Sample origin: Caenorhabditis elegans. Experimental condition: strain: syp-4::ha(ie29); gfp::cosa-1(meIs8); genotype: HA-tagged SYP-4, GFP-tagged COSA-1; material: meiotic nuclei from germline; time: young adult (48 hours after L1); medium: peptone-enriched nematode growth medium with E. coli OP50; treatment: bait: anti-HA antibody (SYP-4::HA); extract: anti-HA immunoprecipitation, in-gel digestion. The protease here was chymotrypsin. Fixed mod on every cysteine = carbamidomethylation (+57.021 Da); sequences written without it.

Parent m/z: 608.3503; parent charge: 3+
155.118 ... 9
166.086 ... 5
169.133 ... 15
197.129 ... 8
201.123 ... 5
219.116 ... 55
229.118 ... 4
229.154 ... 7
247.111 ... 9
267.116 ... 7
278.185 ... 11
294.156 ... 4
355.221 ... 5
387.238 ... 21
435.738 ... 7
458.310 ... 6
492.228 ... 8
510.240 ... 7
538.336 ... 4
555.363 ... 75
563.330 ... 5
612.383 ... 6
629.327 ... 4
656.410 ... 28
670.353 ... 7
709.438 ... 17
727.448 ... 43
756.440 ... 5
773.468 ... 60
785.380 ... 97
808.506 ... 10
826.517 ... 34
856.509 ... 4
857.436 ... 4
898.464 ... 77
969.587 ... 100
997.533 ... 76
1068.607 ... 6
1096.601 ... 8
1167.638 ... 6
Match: DLERGVDIVVATPGRLL
ID confidence: 0.99
Monoisotopic mass: 1822.0312 Da | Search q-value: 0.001 | Protein match: RNA helicase (ddx-17, Q9XUW5) | Residues: 248-264 | Measured neutral mass: 1822.029 Da | Peptide ends: one end was not made by the enzyme | Residues whose order the peaks leave open: D1-L2, E3-V6, G14-L17
Peak labels: 785.380 = b7 | 898.464 = b8 | 997.533 = b9 | 555.363 = y5 | 727.448 = y7 | 826.517 = y8 | 656.410 = y6 | 709.438 = y7-H2O | 278.185 = y5(2+) | 808.506 = y8-H2O | 1096.601 = b10 | 670.353 = b6 | 458.310 = y4 | 1068.607 = a10 | 1167.638 = b11 | 355.221 = y7-H2O(2+) | 201.123 = a2 | 229.118 = b2 | 538.336 = y5-NH3